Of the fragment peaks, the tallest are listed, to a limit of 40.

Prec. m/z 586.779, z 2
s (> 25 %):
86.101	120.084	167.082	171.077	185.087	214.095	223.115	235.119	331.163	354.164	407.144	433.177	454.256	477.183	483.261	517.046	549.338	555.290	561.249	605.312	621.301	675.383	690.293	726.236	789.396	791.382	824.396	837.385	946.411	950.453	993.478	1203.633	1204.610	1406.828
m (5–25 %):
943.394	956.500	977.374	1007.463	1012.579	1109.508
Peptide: SEEKSEFLGF - probable, 90%
Modified residues: none
Chemical formula: C53H77N11O19
Explained intensity: 14%
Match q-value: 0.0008
Protein match: Protein DBF4 homolog A (DBF4, Q9UBU7)
Protein positions: 625-634
Order not shown by the fragments: S1-S5, F7-L8
Assignments:
ion	m/z
b8	950.453
b6	690.293
y4	483.261
b5	561.249
b9	1007.463

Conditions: The sample analysed here came from Homo sapiens. Conditions of this sample: strain: LCL 721.220; material: B-lymphoblast cell line; genotype: HLA-B*44:05 with tapasin; extract: MHC class I immunoaffinity purified peptides, acid eluted; fraction: 4. Data were acquired on peptides that had not been treated with a protease. Data were collected on TripleTOF 5600.